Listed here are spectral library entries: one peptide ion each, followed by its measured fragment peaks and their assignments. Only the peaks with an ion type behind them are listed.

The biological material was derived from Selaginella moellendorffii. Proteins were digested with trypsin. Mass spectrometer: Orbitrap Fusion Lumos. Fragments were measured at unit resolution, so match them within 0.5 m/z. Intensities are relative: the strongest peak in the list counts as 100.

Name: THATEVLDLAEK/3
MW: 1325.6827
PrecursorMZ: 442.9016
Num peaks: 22
288.3 25 y5²⁺
320.4 16 b6²⁺
344.9 29 y6²⁺
347.3 8 y3
377.0 41 b7²⁺
394.5 12 y7²⁺
425.4 41 b8-H2O²⁺
434.4 100 b8²⁺
460.4 7 y4
491.1 11 b9²⁺
526.6 6 b10²⁺
540.4 23 b5
541.4 10 b5+i
557.5 10 y5-H2O
575.5 58 y5
576.4 20 y5+i
591.1 10 b11²⁺
639.5 43 b6
640.5 18 b6+i
688.6 35 y6
689.6 16 y6+i
867.6 4 b8
ID confidence: 99%

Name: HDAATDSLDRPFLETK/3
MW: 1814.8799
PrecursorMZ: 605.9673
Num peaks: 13
248.3 10 y2
253.1 10 b2
446.0 14 y7²⁺
590.7 16 b11²⁺
720.5 8 b13²⁺
734.6 8 y6
747.0 8 y13²⁺
776.1 12 b14-H2O²⁺
782.8 62 y14²⁺
785.2 100 b14²⁺
835.8 26 b15²⁺
840.3 67 y15²⁺
926.5 8 b9
ID confidence: 99%

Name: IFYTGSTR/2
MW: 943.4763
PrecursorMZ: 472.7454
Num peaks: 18
233.2 16 a2
261.3 25 b2
363.3 2 y3
420.3 12 y4
421.4 3 y4+i
424.4 7 b3
425.4 3 b3+i
464.0 74 precursor-H2O²⁺
521.4 16 y5
522.4 5 y5+i
525.4 7 b4
526.5 3 b4+i
582.5 2 b5
666.5 2 y6-H2O
684.5 100 y6
685.4 34 y6+i
831.6 5 y7
832.6 3 y7+i
ID confidence: 99%